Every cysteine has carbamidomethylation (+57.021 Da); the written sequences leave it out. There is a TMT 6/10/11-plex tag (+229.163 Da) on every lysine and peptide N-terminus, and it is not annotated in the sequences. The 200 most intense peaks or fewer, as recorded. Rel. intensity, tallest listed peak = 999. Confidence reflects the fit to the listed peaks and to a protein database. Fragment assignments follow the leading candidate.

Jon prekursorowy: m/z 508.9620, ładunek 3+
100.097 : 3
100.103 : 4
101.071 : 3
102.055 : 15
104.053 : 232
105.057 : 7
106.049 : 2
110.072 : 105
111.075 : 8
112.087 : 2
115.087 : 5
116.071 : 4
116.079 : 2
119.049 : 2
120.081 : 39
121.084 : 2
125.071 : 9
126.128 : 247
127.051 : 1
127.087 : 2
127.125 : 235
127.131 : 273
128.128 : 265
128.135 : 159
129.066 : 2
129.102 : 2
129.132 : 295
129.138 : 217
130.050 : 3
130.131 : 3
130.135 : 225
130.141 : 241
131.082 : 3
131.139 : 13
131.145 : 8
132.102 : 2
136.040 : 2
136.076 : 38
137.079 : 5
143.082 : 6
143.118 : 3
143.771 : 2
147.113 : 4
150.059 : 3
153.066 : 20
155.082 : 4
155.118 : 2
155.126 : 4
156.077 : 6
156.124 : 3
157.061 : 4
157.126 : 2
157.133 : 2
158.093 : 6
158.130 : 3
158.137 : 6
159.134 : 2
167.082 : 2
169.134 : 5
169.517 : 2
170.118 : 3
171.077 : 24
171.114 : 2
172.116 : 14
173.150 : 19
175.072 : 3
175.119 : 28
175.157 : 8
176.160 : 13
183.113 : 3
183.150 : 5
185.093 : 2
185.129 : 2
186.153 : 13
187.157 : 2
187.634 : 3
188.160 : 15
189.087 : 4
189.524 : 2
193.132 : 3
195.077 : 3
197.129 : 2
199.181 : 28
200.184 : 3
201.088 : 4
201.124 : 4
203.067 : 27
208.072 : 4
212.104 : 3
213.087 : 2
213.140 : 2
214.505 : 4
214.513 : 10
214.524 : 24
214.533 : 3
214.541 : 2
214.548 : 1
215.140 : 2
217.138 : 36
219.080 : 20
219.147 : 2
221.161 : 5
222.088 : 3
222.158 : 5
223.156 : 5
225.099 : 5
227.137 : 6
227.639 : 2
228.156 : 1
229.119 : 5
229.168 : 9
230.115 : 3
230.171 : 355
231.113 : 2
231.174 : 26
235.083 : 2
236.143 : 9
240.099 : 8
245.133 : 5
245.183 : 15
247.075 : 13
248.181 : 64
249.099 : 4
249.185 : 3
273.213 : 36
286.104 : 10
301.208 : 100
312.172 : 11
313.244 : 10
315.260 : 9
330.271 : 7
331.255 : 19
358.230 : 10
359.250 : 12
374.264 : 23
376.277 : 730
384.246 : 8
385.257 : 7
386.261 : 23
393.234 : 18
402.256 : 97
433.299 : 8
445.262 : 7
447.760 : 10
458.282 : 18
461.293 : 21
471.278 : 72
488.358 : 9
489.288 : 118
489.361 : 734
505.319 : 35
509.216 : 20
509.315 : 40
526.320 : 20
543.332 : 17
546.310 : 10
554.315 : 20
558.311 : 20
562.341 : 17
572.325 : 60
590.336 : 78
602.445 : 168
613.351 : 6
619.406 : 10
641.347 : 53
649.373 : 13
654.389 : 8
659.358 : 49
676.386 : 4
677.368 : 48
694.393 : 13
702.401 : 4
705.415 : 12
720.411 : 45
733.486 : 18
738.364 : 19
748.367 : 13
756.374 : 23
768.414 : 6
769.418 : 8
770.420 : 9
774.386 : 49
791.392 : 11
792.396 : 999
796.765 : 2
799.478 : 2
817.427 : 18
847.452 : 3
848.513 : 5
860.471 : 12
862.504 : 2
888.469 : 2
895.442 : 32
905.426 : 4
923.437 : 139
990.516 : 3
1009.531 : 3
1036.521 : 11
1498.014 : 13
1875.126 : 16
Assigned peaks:
104.053  immonium M
105.057  immonium M isotope
126.128  reporter ion
127.125  reporter ion
127.131  reporter ion
128.128  reporter ion
128.135  reporter ion
129.132  reporter ion
129.138  reporter ion
130.131  reporter ion
130.135  reporter ion
130.141  reporter ion
131.139  reporter ion
131.145  reporter ion
171.077  internal-TS-H2O
175.072  internal-SD-CO
189.087  internal-TS
203.067  internal-SD
217.138  internal-ML-CO
219.080  internal-DM-CO
230.171  cleaved tag
231.174  cleaved tag isotope
245.133  internal-ML
245.183  y2++
247.075  internal-DM
273.213  a1
301.208  b1
359.250  y1-NH3
374.264  a2
376.277  y1
384.246  b2-H2O
402.256  b2
461.293  a3
471.278  b3-H2O
489.288  b3
489.361  y2
562.341  a4
572.325  b4-H2O
590.336  b4
602.445  y3
649.373  a5
659.358  b5-H2O
677.368  b5
733.486  y4
774.386  b6-H2O
792.396  b6
848.513  y5
895.442  a7
905.426  b7-H2O
923.437  b7
1036.521  b8
Interpretation: ATSTSDMLLK (secure)
Precursor mass error: +0.5 ppm | Matched intensity: 82% | Cleavages seen: 9 of 9 | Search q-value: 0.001 | Order taken from the database: none

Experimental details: The sample originates from Homo sapiens. Sample conditions: strain: iPSC line with NKX2-1 GFP and SFTPC tdTomato reporters; material: iPSC-derived alveolar epithelial type 2 cells; genotype: doxycycline-inducible KRAS G12D in AAVS1; extract: whole proteome; tmt mix: doxycycline vs vehicle. Proteolytic enzyme: trypsin. What were the spectra measured on? Q Exactive HF-X. Fragments with a clear isotope pattern were recalculated as singly charged ions.